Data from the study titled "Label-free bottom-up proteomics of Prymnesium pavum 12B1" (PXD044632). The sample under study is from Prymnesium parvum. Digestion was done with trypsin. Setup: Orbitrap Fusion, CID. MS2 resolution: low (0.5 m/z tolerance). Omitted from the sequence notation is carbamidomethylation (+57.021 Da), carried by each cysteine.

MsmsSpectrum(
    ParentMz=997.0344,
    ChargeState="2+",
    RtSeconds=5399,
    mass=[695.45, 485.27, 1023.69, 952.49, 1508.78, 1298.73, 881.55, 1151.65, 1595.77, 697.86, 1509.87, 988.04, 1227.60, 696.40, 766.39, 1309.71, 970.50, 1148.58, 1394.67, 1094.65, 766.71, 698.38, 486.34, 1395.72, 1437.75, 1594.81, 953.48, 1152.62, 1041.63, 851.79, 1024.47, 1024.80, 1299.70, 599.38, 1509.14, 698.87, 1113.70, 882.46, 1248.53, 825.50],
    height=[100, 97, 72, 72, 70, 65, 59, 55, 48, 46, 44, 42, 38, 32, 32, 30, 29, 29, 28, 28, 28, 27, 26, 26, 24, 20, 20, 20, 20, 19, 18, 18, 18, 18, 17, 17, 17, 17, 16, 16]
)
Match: LSEILQSAGAAADAPLPGGVR, confident
Modifications: none
Mass error: -4.9 ppm
Bond coverage: 10 of 20
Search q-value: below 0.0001
Source protein: Pyruvate, water dikinase (AB1Y20_008811, A0AB34IRL0)
Location: 62-82
Protein's organism: Prymnesium parvum
Observed mass: 1992.054 Da
Residues whose order the peaks leave open: L1-L5, S7-A8, P15-L16, P17-R21
Matched peaks: y5 485.27; y5 isotope 486.34; y7 695.45; y7 isotope 696.40; y8 766.39; b8-NH3 825.50; y9 881.55; y10 952.49; b10 970.50; parent-H2O 2+ 988.04; y11 1023.69; b11 1041.63; y12 1094.65; y13 1151.65; y13 isotope 1152.62; b13 1227.60; b14 1298.73; b14 isotope 1299.70; y15 1309.71; y16 1437.75; b16 1508.78